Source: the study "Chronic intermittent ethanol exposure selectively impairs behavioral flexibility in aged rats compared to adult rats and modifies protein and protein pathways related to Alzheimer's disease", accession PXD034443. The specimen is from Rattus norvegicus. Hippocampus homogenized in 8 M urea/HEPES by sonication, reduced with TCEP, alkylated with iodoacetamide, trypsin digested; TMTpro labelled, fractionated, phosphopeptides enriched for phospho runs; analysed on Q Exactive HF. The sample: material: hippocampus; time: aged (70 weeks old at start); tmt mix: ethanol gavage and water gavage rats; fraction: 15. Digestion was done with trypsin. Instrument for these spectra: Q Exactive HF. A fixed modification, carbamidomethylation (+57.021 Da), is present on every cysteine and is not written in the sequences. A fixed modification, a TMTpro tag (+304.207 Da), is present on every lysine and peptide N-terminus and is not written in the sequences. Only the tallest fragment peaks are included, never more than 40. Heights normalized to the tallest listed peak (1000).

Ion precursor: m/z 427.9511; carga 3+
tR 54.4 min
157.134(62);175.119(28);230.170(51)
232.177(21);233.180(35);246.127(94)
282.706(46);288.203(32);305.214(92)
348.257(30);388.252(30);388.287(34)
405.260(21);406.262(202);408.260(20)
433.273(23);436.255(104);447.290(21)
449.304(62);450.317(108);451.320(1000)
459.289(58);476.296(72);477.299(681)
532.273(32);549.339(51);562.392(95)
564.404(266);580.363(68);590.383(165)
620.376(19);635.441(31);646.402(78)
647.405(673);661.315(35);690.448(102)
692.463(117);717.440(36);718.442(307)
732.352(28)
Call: TAIGALK (very strong, 99%)
Monoisotopic mass: 1280.8313 Da; Mass error: +0.1 ppm; Backbone bonds with an ion: 6 of 6; Source protein: 26S proteasome non-ATPase regulatory subunit 13 (Psmd13, B0BN93); Neutral mass: 1280.831 Da
Matched peaks:
  451.32 y1 +K
  564.40 y2 +L
  282.71 y2++
  635.44 y3 +A
  692.46 y4 +G
  406.26 b1 +T
  477.30 b2 +A
  590.38 b3 +I
  647.41 b4 +G
  718.44 b5 +A
  459.29 b2-H2O
  449.30 a2
  562.39 a3
  690.45 a5
  305.21 tag ion